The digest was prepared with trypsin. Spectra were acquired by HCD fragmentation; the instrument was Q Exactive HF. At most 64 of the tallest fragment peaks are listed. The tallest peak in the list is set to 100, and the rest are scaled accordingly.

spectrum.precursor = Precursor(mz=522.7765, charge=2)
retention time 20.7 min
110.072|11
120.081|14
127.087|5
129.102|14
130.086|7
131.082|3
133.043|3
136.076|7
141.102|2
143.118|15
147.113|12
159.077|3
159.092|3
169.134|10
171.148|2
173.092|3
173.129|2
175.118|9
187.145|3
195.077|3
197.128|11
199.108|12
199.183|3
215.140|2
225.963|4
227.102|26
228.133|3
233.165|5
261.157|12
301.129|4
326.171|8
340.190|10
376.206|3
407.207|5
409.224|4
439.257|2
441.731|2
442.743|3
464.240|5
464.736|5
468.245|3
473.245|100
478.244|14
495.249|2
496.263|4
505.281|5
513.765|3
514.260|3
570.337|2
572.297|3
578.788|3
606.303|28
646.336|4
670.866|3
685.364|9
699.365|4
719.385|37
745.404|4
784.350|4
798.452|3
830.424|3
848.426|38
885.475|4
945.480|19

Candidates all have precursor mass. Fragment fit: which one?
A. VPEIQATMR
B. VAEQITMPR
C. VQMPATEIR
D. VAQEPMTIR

VPEIQATMR (A). Match counts for b and y ions: 11 for A, 4 for B, 4 for C and 3 for D.

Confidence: 90%
Identified fragments: 175.118 [y1], 407.207 [y3], 478.244 [y4], 606.303 [y5], 719.385 [y6], 848.426 [y7], 945.480 [y8], 473.245 [y8²⁺], 197.128 [b2], 326.171 [b3], 439.257 [b4], 830.424 [y7-H2O], 464.240 [y8-H2O²⁺], 464.736 [y8-NH3²⁺], 169.134 [a2], 514.260 [precursor-NH3²⁺], 173.092 [int. AT], 199.108 [int. PE-CO], 227.102 [int. PE], 468.245 [int. PEIQ]
Further peaks fit a co-eluting peptide: C[Carbamidomethyl]SLDANLPR, 2+, precursor 523.26. Ions: 570.337 [y5], 685.364 [y6], 798.452 [y7], 885.475 [y8]